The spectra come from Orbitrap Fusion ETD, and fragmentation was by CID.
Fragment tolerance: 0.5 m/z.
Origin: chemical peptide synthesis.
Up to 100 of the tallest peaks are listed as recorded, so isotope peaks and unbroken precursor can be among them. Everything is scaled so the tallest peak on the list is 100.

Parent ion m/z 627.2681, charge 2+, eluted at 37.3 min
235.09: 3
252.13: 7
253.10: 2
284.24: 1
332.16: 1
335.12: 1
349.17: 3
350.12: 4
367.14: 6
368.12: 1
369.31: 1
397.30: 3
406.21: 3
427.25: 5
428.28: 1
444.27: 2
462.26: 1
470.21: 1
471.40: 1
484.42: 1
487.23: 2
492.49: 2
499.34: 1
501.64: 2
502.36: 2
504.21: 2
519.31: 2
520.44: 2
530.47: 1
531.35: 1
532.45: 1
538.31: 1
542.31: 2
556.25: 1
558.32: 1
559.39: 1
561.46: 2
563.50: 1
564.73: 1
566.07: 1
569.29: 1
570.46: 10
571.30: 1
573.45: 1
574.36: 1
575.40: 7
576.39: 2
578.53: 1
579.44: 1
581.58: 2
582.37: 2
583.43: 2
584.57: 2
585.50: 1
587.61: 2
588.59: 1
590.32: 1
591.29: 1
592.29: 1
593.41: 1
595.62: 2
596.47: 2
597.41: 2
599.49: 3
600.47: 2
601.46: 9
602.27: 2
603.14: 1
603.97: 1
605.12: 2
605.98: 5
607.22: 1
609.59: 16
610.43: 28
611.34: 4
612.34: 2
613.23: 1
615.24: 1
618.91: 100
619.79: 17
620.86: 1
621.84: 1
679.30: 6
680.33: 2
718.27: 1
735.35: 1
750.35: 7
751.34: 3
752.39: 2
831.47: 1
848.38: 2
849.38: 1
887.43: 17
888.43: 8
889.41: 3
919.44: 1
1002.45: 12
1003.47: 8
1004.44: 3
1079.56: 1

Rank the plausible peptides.
NHDHAC[+57.0215]IAC[+57.0215]R (near certain, 99%)

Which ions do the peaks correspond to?
- b(2)-NH3, 235.09
- b(2), 252.13
- b(3)-H2O, 349.17
- b(3)-NH3, 350.12
- b(3), 367.14
- b(3) isotope, 368.12
- y(3), 406.21
- b(4), 504.21
- y(4), 519.31
- y(9)^2, 570.46
- b(5), 575.40
- b(5) isotope, 576.39
- y(5), 679.30
- y(5) isotope, 680.33
- y(6), 750.35
- y(6) isotope, 751.34
- b(7), 848.38
- b(7) isotope, 849.38
- y(7), 887.43
- y(7) isotope, 888.43
- y(8), 1002.45
- y(8) isotope, 1003.47

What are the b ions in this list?
b2, b3, b4, b5 and b7.

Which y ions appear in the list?
y3, y4, y5, y6, y7, y8 and y9.